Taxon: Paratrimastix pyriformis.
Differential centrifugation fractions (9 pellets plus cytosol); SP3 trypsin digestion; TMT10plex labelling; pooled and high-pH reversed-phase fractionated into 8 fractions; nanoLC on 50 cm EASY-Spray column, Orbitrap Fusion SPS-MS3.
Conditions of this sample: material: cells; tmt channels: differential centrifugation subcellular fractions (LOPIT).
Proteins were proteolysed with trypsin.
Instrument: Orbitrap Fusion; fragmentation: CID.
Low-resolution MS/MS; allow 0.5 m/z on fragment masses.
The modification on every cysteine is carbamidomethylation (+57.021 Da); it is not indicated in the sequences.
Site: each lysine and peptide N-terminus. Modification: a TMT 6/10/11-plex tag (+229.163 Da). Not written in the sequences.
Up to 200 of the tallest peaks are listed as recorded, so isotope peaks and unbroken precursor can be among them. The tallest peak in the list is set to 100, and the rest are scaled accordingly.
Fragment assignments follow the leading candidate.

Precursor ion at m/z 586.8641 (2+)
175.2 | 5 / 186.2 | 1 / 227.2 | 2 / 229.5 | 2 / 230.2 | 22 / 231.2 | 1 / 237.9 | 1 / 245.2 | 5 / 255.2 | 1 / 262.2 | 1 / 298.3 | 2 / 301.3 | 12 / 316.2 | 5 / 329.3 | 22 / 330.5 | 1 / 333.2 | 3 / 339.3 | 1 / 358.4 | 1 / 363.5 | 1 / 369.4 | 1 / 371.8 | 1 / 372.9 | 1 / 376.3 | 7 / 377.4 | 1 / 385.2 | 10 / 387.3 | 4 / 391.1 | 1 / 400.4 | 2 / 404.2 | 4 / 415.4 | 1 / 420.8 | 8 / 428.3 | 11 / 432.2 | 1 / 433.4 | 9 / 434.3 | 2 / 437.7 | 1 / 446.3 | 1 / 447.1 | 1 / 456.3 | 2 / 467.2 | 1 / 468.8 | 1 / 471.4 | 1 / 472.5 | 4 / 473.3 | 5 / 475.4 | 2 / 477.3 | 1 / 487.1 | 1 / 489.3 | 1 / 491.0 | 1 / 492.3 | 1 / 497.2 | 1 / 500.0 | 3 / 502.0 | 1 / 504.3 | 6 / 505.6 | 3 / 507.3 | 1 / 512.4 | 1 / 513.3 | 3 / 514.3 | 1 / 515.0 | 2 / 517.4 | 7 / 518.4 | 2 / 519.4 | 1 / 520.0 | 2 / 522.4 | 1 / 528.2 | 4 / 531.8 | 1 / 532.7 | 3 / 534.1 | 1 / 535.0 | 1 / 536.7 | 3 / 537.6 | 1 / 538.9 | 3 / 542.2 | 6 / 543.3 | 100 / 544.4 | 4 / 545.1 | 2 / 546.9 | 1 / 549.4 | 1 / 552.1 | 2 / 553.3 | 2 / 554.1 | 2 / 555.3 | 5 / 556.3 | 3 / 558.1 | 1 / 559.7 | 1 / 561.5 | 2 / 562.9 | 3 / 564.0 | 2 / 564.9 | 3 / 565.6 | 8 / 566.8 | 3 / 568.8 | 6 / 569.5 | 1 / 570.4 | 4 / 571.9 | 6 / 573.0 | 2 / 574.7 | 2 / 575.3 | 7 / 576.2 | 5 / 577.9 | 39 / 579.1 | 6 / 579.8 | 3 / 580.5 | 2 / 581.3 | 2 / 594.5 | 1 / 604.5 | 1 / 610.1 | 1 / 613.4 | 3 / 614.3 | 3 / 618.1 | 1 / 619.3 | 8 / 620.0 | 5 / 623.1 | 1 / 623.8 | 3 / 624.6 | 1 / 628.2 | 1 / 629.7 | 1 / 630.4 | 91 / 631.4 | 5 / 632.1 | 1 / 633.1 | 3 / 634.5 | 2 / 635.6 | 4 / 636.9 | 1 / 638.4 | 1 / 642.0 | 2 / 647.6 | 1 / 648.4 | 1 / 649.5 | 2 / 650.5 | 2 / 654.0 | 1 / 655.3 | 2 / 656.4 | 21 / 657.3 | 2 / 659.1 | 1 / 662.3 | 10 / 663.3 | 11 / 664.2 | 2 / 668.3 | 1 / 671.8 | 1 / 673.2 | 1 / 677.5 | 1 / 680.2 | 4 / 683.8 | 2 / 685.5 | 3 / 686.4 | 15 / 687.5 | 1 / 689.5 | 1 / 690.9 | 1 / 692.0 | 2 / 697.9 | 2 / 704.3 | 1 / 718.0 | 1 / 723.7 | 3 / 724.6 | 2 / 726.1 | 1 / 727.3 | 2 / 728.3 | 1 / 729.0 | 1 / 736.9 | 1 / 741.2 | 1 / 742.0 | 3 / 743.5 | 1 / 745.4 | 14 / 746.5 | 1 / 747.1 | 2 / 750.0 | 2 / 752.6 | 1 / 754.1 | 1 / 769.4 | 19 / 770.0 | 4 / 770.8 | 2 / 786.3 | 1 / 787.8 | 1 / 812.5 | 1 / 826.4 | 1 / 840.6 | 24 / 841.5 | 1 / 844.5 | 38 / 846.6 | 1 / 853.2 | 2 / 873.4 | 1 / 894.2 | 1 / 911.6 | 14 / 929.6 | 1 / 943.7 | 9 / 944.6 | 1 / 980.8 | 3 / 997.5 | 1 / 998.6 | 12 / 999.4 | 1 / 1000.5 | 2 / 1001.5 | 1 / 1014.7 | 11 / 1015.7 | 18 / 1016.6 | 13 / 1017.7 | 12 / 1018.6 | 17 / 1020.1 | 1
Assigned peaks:
m/z 175.2: y1
m/z 301.3: a1
m/z 329.3: b1
m/z 333.2: y3
m/z 400.4: a2
m/z 404.2: y4
m/z 428.3: b2
m/z 543.3: b3
m/z 544.4: b3 M+1
m/z 577.9: precursor-H2O^2+
m/z 630.4: y6
m/z 631.4: y6 M+1
m/z 656.4: b4
m/z 657.3: b4 M+1
m/z 745.4: y7
m/z 746.5: y7 M+1
m/z 769.4: b5
m/z 840.6: b6
m/z 841.5: b6 M+1
m/z 844.5: y8
m/z 911.6: b7
m/z 998.6: b8
Call: VVDIIAASR
How sure: 0.99
Modifications: only the fixed ones; Formula: C49[13C]4H94N13[15N]O15; Mass error: +0.8 ppm; Explained intensity: 47%; Cleavages seen: 8 of 8; From protein: Phosphatidylinositol glycan anchor biosynthesis class U protein (PAPYR_446, A0ABQ8UVR3); Residues: 2257-2265; Protein's organism: Paratrimastix pyriformis; Observed mass: 1171.714 Da; Stretches of unproven order: none